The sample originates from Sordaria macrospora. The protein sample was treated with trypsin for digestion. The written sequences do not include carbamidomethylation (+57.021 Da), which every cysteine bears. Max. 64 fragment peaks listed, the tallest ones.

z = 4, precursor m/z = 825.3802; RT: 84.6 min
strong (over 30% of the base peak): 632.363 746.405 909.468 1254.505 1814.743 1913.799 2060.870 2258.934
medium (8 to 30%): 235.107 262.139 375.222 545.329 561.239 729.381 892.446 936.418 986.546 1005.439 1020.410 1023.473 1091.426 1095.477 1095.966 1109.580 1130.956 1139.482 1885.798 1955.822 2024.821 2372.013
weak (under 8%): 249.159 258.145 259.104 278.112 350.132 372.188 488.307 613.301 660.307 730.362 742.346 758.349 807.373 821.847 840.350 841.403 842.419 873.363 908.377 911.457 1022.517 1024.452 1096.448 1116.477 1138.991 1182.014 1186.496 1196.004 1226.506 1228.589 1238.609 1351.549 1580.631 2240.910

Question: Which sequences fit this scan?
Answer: SFDSALHDW(+31.99)YPPGHGDVFESLYNSGILDK (confidence 90%)

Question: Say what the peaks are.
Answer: y2 +DK 262.139, y3 +L 375.222, y4 +I 488.307, y5 +G 545.329, y6 +S 632.363, y7 +N 746.405, y8 +Y 909.468, y10 +SL 1109.580, y11 +E 1238.609, b2 +SF 235.107, b3 +D 350.132, b7 758.349, b8 +D 873.363, b9 +W(+31.99) 1091.426, b10 +Y 1254.505, b11 +P 1351.549, b14²⁺ +PGH 821.847, b16 +GD 1814.743, b17 +V 1913.799, b18 +F 2060.870, b19²⁺ +E 1095.477, b20²⁺ +S 1138.991, y7-NH3 729.381, y8-NH3 892.446, b20-H2O 2258.934, b21-H2O 2372.013, b21-H2O²⁺ 1186.496, a10 1226.506, internal-SGI 258.145, internal-NSG 259.104, internal-YN 278.112, internal-NSGI 372.188, internal-PPGHGD 561.239